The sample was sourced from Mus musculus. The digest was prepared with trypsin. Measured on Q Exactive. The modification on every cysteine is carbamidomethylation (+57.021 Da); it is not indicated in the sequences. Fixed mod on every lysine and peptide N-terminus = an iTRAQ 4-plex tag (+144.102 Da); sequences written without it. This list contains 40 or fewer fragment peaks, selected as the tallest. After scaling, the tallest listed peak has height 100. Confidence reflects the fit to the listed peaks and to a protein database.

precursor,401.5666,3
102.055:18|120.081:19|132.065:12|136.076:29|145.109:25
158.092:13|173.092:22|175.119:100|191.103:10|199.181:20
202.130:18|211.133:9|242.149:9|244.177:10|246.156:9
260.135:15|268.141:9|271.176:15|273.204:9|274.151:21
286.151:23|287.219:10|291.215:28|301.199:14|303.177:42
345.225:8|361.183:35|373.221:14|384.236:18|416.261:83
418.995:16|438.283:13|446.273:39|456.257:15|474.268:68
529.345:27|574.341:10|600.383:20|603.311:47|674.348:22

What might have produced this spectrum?
ESLEALLQR
Confidence in the match: very strong

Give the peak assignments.
102.06 -> imm. E; 145.11 -> whole tag; 158.09 -> y1-NH3; 175.12 -> y1; 242.15 -> internal LQ; 246.16 -> a1; 274.15 -> b1; 286.15 -> y2-NH3; 303.18 -> y2; 361.18 -> b2; 416.26 -> y3; 446.27 -> a3; 456.26 -> b3-H2O; 474.27 -> b3; 529.35 -> y4; 600.38 -> y5; 603.31 -> b4; 674.35 -> b5

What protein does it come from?
Pre-mRNA-processing factor 6 (Prpf6, Q91YR7), residues 591 to 599.

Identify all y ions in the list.
y1, y2, y3, y4 and y5.

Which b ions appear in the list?
b1, b2, b3, b4 and b5.

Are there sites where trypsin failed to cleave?
Zero missed sites.